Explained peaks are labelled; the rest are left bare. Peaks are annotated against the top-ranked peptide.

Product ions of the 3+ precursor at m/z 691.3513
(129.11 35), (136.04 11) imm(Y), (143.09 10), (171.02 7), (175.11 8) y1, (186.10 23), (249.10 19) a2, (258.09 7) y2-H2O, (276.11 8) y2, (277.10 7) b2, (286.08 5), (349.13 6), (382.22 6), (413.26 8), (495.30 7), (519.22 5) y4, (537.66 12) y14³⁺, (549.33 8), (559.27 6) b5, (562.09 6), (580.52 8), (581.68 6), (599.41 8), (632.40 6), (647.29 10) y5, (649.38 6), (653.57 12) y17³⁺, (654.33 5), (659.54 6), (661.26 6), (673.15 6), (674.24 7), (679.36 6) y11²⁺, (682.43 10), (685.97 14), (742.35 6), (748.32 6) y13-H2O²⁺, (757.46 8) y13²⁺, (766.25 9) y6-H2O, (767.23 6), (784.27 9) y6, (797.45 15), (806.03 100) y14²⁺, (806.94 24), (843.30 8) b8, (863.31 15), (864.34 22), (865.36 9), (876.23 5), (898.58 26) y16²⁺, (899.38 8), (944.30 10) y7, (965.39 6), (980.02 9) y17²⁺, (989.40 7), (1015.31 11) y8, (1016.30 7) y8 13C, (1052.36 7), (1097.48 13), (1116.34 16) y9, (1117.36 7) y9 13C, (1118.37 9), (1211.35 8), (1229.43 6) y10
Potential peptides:
1) IYGKPGVQLTAC(+57.02)HQNETR (very high, 99%)
PTMs: carbamidomethylation on C12; Chemical formula: C88H142N28O28S; Calculated mass: 2071.0269 Da; Mass error: +2.5 ppm; Intensity explained: 48%; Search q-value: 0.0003

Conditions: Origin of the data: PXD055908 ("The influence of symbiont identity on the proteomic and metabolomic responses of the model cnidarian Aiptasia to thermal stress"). Source species: Exaiptasia diaphana. Experimental condition: material: host tissue fraction (symbionts removed). Proteolysis was carried out with trypsin. Acquisition: HCD on Orbitrap Fusion Lumos. Fragment masses are of low resolution, good to about 0.5 m/z.